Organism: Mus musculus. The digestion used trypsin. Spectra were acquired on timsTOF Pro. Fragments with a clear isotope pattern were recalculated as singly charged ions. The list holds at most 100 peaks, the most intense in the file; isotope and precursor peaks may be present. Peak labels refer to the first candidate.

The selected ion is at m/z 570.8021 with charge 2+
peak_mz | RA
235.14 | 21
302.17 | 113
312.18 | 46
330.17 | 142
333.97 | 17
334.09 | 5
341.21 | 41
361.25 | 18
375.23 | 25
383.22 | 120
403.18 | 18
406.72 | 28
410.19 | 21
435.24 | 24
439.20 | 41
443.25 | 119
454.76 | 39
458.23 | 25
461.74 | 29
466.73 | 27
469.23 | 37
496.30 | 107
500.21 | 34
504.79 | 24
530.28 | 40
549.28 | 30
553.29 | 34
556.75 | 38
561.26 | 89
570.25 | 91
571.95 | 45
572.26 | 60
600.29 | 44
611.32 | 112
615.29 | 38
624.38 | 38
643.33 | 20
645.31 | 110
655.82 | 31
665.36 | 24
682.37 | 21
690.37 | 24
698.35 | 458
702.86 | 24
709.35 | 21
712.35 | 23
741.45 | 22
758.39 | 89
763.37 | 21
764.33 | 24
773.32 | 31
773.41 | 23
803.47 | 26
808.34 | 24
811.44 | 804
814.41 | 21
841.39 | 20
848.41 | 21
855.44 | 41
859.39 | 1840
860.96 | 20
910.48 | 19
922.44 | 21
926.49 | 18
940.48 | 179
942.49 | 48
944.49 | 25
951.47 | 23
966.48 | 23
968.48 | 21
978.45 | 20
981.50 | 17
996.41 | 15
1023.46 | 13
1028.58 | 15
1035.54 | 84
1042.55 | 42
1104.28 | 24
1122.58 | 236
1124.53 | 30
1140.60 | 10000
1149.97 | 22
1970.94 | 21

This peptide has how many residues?
Peptide length = 9 residues.

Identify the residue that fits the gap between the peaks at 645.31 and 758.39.
Gap 113.08: leucine or isoleucine (L/I), residue mass 113.08.

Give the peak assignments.
312.18 (y2); 383.22 (y3); 496.30 (y4); 611.32 (y5); 698.35 (y6); 811.44 (y7); 940.48 (y8); 330.17 (b2); 443.25 (b3); 530.28 (b4); 645.31 (b5); 758.39 (b6); 966.48 (b8); 461.74 (y8-H2O(2+)); 302.17 (a2); 1140.60 (precursor)

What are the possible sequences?
- K(+72.02)ELSDIAHR, probability 90%

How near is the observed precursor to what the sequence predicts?
Theoretical m/z = 570.8040, thus error = -3.4 ppm.